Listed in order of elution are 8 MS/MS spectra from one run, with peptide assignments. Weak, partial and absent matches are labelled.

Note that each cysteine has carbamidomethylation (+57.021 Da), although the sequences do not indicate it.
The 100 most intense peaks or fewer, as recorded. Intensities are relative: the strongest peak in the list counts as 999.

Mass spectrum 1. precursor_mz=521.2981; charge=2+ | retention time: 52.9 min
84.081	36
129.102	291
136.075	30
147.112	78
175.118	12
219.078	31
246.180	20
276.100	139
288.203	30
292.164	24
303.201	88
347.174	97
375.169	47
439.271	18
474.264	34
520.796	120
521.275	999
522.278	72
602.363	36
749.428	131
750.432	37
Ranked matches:
1. YKFKGELR via the M+1 peak, 0.99
Monoisotopic mass: 1039.5815 Da
Bonds covered: 6 of 7
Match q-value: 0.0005
Order not shown by the fragments: G5-E6
Assigned peaks:
| m/z | ion |
|---|---|
| 175.118 | y(1) |
| 288.203 | y(2) |
| 474.264 | y(4) |
| 602.363 | y(5) |
| 749.428 | y(6) |
| 439.271 | y(7)²⁺ |
| 292.164 | b(2) |
| 520.796 | p²⁺ |
| 84.081 | K-NH3 immonium |
| 136.075 | Y immonium |
| 750.432 | y(6) isotope |

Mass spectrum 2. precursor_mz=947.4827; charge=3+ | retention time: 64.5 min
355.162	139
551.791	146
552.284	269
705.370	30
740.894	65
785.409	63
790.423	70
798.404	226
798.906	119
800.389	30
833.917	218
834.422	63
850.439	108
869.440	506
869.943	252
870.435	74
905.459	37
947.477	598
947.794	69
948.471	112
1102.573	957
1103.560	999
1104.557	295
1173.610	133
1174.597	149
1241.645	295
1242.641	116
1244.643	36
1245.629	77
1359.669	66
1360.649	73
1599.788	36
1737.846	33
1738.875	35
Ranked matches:
1. AVKAEQSAKAEQPAADAAPTN[Deamidated]GALATTEK, 0.85
Monoisotopic mass: 2839.4199 Da
Mass error: +2.2 ppm
Bonds covered: 9 of 28
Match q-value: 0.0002
Order not shown by the fragments: A1-A8, K9-Q12, P13-A14, P19-T20, G22-K29
Assigned peaks:
| m/z | ion |
|---|---|
| 790.423 | y(8) |
| 905.459 | y(9) |
| 1103.560 | y(11) |
| 552.284 | y(11)²⁺ |
| 1174.597 | y(12) |
| 1245.629 | y(13) |
| 1360.649 | y(14) |
| 1599.788 | y(17) |
| 800.389 | y(17)²⁺ |
| 785.409 | b(8) |
| 1241.645 | b(12) |
| 705.370 | b(14)²⁺ |
| 740.894 | b(15)²⁺ |
| 798.404 | b(16)²⁺ |
| 833.917 | b(17)²⁺ |
| 1737.846 | b(18) |
| 869.440 | b(18)²⁺ |
| 947.477 | p³⁺ |
| 355.162 | int(EQP) |
| 798.906 | b(16)²⁺ isotope |
| 834.422 | b(17)²⁺ isotope |
| 869.943 | b(18)²⁺ isotope |
| 1104.557 | y(11) isotope |
| 1242.641 | b(12) isotope |

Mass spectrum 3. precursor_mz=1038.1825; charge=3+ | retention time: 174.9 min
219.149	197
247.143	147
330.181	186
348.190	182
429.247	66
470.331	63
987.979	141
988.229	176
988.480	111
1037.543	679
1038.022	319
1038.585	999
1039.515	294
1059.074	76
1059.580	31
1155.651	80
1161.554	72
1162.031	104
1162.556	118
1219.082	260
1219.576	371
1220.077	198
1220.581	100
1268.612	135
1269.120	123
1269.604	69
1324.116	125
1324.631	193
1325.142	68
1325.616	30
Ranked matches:
1. FVTVQVN[Deamidated]GGGNHQECLDVGYAVAHSPLIK via the M+2 peak, 0.90
Monoisotopic mass: 3109.5291 Da
Bonds covered: 7 of 28
Order not shown by the fragments: F1-V2, V4-Q5, G8-V18, G19-S25, P26-K29
Assigned peaks:
| m/z | ion |
|---|---|
| 470.331 | y(4) |
| 1155.651 | y(11) |
| 1161.554 | y(22)²⁺ |
| 1219.082 | y(23)²⁺ |
| 1268.612 | y(24)²⁺ |
| 247.143 | b(2) |
| 348.190 | b(3) |
| 1324.116 | y(25)-NH3²⁺ |
| 330.181 | b(3)-H2O |
| 429.247 | b(4)-H2O |
| 219.149 | a(2) |
| 1219.576 | y(23)²⁺ isotope |
| 1220.077 | y(23)²⁺ 2nd isotope |
| 1220.581 | y(23)²⁺ 3rd isotope |
| 1269.120 | y(24)²⁺ isotope |

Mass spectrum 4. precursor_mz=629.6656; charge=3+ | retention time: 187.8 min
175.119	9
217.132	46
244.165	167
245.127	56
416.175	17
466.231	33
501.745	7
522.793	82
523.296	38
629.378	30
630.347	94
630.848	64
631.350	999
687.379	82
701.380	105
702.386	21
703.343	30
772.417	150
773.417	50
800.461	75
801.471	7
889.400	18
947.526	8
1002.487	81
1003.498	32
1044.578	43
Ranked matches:
1. MNKSELIDAIAASADIPK, 0.90
Monoisotopic mass: 1885.9819 Da
Mass error: -3.7 ppm
Bonds covered: 6 of 17
Order not shown by the fragments: M1-L6, I7-D8, A12-I16, P17-K18
Assigned peaks:
| m/z | ion |
|---|---|
| 244.165 | y(2) |
| 701.380 | y(7) |
| 772.417 | y(8) |
| 703.343 | b(6) |
| 466.231 | b(8)²⁺ |
| 1002.487 | b(9) |
| 501.745 | b(9)²⁺ |
| 702.386 | y(7) isotope |
| 773.417 | y(8) isotope |
| 1003.498 | b(9) isotope |

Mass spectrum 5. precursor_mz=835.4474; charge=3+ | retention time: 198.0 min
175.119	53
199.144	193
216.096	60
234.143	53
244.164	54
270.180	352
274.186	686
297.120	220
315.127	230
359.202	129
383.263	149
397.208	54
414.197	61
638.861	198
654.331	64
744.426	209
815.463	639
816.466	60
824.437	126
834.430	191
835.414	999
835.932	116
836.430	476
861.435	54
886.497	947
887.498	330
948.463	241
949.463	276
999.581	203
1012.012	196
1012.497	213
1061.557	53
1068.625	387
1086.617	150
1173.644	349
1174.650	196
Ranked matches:
1. VVALVGEVADDGTLEIVGIGTHPSR, 0.85
Monoisotopic mass: 2503.3282 Da
Mass error: -3.1 ppm
Bonds covered: 8 of 24
Order not shown by the fragments: G6-V17, G18-I19, G20-H22, P23-S24
Assigned peaks:
| m/z | ion |
|---|---|
| 175.119 | y(1) |
| 359.202 | y(3) |
| 654.331 | y(6) |
| 824.437 | y(8) |
| 1012.012 | y(20)²⁺ |
| 1061.557 | y(21)²⁺ |
| 199.144 | b(2) |
| 270.180 | b(3) |
| 383.263 | b(4) |

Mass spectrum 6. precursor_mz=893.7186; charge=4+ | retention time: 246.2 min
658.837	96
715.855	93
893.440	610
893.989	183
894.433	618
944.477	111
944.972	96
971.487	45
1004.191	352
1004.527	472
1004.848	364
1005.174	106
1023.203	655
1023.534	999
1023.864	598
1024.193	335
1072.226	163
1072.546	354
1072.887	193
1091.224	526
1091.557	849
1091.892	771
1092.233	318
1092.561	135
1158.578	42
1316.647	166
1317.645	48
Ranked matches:
1. VSIGFGPTINRIEGELGSSLINPFTPGRNDGEVK via the M+1 peak, 0.85
Monoisotopic mass: 3569.8478 Da
Bonds covered: 10 of 33
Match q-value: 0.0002
Order not shown by the fragments: V1-I3, P7-I12, E13-L16, G17-I21, P23-F24, P26-K34
Assigned peaks:
| m/z | ion |
|---|---|
| 971.487 | y(9) |
| 1072.546 | y(10) |
| 1316.647 | y(12) |
| 658.837 | y(12)²⁺ |
| 715.855 | y(13)²⁺ |
| 944.477 | y(18)²⁺ |
| 1158.578 | y(22)²⁺ |
| 1004.191 | y(28)³⁺ |
| 1023.203 | y(29)³⁺ |
| 1072.226 | y(30)³⁺ |
| 1091.224 | y(31)³⁺ |
| 944.972 | y(18)²⁺ isotope |
| 1004.527 | y(28)³⁺ isotope |
| 1023.534 | y(29)³⁺ isotope |
| 1023.864 | y(29)³⁺ 2nd isotope |
| 1024.193 | y(29)³⁺ 3rd isotope |
| 1091.557 | y(31)³⁺ isotope |
| 1091.892 | y(31)³⁺ 2nd isotope |
| 1092.233 | y(31)³⁺ 3rd isotope |
| 1317.645 | y(12) isotope |

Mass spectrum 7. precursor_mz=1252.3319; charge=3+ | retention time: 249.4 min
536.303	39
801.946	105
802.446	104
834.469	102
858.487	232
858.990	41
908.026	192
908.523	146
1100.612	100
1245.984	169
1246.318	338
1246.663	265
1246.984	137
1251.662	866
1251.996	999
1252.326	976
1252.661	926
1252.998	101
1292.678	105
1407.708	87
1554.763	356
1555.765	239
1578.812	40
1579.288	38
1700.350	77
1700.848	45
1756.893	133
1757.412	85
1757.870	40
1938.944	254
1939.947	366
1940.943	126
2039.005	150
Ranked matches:
1. IKINEGTVAAIQHINIVGN[Deamidated]NVFDDETLGQLFELK via the M+1 peak, 0.65
2. IKINEGTVAAIQHINIVGNN[Deamidated]VFDDETLGQLFELK via the M+1 peak, 0.25
Assigned peaks (first sequence):
| m/z | ion |
|---|---|
| 536.303 | y(4) |
| 834.469 | y(7) |
| 1292.678 | y(11) |
| 1407.708 | y(12) |
| 1554.763 | y(13) |
| 1939.947 | y(17) |
| 2039.005 | y(18) |
| 1578.812 | y(29)²⁺ |
| 1700.350 | y(31)²⁺ |
| 1756.893 | y(32)²⁺ |
| 801.946 | b(15)²⁺ |
| 858.487 | b(16)²⁺ |
| 908.026 | b(17)²⁺ |
| 1100.612 | b(21)²⁺ |
| 1245.984 | p-H2O³⁺ |
| 1251.996 | p³⁺ |
| 802.446 | b(15)²⁺ isotope |
| 858.990 | b(16)²⁺ isotope |
| 908.523 | b(17)²⁺ isotope |
| 1246.318 | p-H2O³⁺ isotope |
| 1246.663 | p-H2O³⁺ 2nd isotope |
| 1252.326 | p³⁺ isotope |
| 1252.661 | p³⁺ 2nd isotope |
| 1252.998 | p³⁺ 3rd isotope |
| 1555.765 | y(13) isotope |
| 1700.848 | y(31)²⁺ isotope |
| 1940.943 | y(17) isotope |

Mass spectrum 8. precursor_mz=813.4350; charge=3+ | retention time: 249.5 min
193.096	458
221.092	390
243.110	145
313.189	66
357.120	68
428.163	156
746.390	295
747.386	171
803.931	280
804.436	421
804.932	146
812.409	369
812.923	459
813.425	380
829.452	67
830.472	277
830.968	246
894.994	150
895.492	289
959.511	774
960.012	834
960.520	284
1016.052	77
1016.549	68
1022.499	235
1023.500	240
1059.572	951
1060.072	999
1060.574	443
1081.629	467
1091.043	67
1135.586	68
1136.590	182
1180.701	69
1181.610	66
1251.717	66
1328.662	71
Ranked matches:
1. GYVSIEEMAQLFVVTPQTIRR via the M+1 peak, 0.90
Monoisotopic mass: 2436.2835 Da
Bonds covered: 6 of 20
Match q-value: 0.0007
Order not shown by the fragments: G1-Y2, M8-R21
Assigned peaks:
| m/z | ion |
|---|---|
| 830.472 | y(14)²⁺ |
| 894.994 | y(15)²⁺ |
| 959.511 | y(16)²⁺ |
| 1016.052 | y(17)²⁺ |
| 1059.572 | y(18)²⁺ |
| 221.092 | b(2) |
| 193.096 | a(2) |
| 313.189 | int(AQL) |
| 830.968 | y(14)²⁺ isotope |
| 895.492 | y(15)²⁺ isotope |
| 960.012 | y(16)²⁺ isotope |
| 960.520 | y(16)²⁺ 2nd isotope |
| 1016.549 | y(17)²⁺ isotope |
| 1060.072 | y(18)²⁺ isotope |
| 1060.574 | y(18)²⁺ 2nd isotope |

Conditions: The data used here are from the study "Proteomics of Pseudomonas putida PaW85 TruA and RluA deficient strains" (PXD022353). The sample was sourced from Pseudomonas putida KT2440. Conditions of this sample: strain: PaW85 (KT2440 isogenic); material: whole cells; genotype: rluA deletion; medium: M9 glucose + casamino acids; time: mid-log phase. Proteins were subjected to digestion with trypsin. MS/MS acquired on LTQ Orbitrap XL.